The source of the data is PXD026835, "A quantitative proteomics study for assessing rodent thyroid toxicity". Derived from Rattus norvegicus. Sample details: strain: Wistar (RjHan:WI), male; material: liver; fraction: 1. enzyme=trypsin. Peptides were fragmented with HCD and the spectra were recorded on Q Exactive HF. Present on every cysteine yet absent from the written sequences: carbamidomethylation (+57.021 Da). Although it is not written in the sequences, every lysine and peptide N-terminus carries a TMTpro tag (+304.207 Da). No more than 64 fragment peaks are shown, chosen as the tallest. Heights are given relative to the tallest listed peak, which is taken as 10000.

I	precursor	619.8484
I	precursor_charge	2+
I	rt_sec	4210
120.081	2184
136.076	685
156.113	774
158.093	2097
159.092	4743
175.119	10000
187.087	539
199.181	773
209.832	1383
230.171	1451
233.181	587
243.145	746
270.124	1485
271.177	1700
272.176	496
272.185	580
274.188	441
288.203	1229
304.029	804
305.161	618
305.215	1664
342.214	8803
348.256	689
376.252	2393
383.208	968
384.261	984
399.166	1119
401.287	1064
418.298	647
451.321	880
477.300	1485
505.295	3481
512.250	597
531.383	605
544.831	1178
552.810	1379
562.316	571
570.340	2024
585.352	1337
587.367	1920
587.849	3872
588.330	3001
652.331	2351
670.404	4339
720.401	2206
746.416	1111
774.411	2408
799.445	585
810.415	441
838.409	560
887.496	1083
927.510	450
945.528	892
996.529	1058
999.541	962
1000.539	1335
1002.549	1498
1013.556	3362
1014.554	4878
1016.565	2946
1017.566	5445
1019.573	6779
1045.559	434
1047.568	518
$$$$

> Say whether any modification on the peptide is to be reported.
Yep: oxidation on M3.

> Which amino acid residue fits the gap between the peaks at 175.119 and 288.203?
It works out to 113.084, which fits leucine or isoleucine (L/I) (residue mass 113.084).

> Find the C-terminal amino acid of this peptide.
Arginine, i.e. R.

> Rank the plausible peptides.
- AEM[Oxidation]WLIR: 0.99

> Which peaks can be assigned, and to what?
175.119,y(1) +R
288.203,y(2) +I
401.287,y(3) +L
587.367,y(4) +W
376.252,b(1) +A
505.295,b(2) +E
652.331,b(3) +M[Oxidation]
838.409,b(4) +W
158.093,y(1)-17
271.177,y(2)-17
384.261,y(3)-17
570.340,y(4)-17
670.404,y(5)-64
799.445,y(6)-64
588.330,b(3)-64
774.411,b(4)-64
887.496,b(5)-64
348.256,a(1)
477.300,a(2)
810.415,a(4)
587.849,p-64^2+
159.092,W immonium
305.215,whole tag